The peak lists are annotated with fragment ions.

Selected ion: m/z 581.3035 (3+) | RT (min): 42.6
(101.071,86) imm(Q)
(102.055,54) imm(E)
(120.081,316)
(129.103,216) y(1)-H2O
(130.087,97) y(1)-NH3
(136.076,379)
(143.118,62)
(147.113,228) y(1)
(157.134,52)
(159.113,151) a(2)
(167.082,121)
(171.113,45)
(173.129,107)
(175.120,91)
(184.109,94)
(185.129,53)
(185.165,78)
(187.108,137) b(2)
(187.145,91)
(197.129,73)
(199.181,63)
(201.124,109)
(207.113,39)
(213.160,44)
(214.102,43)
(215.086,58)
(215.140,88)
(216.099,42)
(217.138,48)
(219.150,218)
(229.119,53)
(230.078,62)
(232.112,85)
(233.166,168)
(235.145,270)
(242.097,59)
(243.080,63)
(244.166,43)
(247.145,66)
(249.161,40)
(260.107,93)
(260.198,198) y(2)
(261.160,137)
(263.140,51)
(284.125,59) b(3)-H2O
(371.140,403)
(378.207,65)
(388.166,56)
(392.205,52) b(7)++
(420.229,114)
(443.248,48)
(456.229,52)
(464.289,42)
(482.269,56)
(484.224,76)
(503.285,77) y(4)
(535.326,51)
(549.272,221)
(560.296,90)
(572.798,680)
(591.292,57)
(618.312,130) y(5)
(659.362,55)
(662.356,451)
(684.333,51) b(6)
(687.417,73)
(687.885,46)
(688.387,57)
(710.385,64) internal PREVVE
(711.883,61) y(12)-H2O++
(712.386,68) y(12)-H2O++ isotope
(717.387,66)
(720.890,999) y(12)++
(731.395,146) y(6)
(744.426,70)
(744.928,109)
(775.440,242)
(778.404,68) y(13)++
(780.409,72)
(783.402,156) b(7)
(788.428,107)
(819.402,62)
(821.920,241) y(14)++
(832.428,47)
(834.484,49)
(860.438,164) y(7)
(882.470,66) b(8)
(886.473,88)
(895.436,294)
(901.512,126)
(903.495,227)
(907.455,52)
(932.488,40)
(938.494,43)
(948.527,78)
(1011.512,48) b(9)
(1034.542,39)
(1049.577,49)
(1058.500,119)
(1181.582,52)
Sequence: VSDPREVVELDQDIK, very high, 99%
Precursor mass error: -0.4 ppm | Stretches of unproven order: P4-E6, Q12-D13

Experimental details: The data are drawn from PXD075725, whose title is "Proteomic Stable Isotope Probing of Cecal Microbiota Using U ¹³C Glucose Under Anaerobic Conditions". Recorded for this sample: organism: mouse cecal microbiota; treatment: 100% U-13C glucose labelling; medium: deoxygenated M9 medium with 0.3 g/L sodium thioglycolate; setting: anaerobic incubation. The peptides come from proteins digested with trypsin. These are HCD spectra acquired on Orbitrap Fusion Lumos.